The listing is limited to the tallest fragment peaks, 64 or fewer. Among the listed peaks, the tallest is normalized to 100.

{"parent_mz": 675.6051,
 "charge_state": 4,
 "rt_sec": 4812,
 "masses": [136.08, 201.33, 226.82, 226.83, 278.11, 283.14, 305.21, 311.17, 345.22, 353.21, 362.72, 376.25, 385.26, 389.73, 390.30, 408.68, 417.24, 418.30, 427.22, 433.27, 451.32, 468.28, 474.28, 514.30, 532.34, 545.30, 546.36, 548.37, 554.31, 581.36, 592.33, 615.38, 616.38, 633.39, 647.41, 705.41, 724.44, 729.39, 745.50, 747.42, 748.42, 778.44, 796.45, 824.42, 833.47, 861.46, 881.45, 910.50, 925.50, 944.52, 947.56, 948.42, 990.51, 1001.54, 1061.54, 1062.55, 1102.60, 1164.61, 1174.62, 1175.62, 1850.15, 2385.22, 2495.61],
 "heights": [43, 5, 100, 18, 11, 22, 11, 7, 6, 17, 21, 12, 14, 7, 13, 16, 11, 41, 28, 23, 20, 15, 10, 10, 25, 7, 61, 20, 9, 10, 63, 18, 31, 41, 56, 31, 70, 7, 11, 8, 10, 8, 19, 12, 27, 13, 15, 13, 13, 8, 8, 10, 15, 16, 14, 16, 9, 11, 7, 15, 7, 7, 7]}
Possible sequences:
1) [+304.2071]-GAVTYNLTEPGQYGGYPLEPLR (98%)
PTMs: a TMTpro tag on the N-terminus
Formula: C117[13C]7H188N28[15N]2O37
Monoisotopic mass: 2698.3927 Da
Explained intensity: 31%
Source protein: UDP-3-O-acylglucosamine N-acyltransferase (lpxD, Q6MPA8)
Order taken from the database: G1-A2, L7-Q12, G15-Y16, P17-L18, P20-R22
Annotated peaks:
136.08: imm(Y)
278.11: internal-YGG
283.14: internal-PGQ
305.21: whole tag
362.72: y6 2+
385.26: y3
433.27: b2
514.30: y4
532.34: b3
615.38: b4-H2O
633.39: b4
724.44: y6
778.44: b5-H2O
796.45: b5
910.50: b6
944.52: y8
1001.54: y9
1164.61: y10
Further peaks fit a co-eluting peptide: [+304.2071]-ATDIQLAENM[+15.9949]GITGLR, 3+, precursor 675.03. Ions: y3 345.22, b3 592.33, y6 616.38, b4 705.41, b5 833.47

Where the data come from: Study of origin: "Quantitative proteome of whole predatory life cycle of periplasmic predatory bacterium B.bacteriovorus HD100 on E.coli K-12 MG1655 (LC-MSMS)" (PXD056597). Organism: Bdellovibrio bacteriovorus HD100. Sample details: strain: HD100 and K-12 MG1655; material: cell pellet; genotype: wild type; medium: Ca/HEPES buffer. The proteins had been digested by trypsin. Acquisition instrument: Orbitrap Fusion Lumos.